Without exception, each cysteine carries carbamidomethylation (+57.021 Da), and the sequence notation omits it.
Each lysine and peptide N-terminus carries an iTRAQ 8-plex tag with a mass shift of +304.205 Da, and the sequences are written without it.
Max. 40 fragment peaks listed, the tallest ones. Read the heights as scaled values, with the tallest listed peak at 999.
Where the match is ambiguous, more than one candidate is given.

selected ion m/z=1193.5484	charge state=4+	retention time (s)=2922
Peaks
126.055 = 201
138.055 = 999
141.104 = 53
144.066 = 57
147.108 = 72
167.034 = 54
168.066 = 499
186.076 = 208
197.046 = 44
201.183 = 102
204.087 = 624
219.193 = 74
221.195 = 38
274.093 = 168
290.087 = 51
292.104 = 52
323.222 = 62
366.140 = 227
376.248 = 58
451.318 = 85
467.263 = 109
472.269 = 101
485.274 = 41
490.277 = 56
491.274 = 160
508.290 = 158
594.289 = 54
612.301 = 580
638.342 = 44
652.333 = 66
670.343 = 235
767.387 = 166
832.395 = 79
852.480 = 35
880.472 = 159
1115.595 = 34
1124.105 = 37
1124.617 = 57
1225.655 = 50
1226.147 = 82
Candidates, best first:
* ADFELPQNFTSLEK plus an N-glycan near 2524 Da; its composition is open | 90%
Measured neutral mass: 4770.164 Da
Peak annotations:
oxonium HexNAc fragment: 138.055
oxonium HexNAc fragment: 144.066
oxonium HexNAc-2H2O: 168.066
oxonium HexNAc-H2O: 186.076
oxonium HexNAc: 204.087
oxonium HexHexNAc: 366.140
b(1): 376.248
y(1): 451.318
b(2): 491.274
b(3): 638.342
b(4): 767.387
a(5): 852.480
b(5): 880.472
Y0 2+: 1124.105
y(7)-H2O: 1124.617
Y1 2+: 1225.655
Y1 2+ 13C: 1226.147

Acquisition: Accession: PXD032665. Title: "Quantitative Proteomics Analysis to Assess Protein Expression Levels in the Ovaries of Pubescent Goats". The biological material was derived from Capra hircus. Sample details: strain: Anhui white goat; material: ovary; itraq mix: prepubertal and pubertal ovaries. The sample was digested using trypsin. Note that the instrument was Q Exactive HF.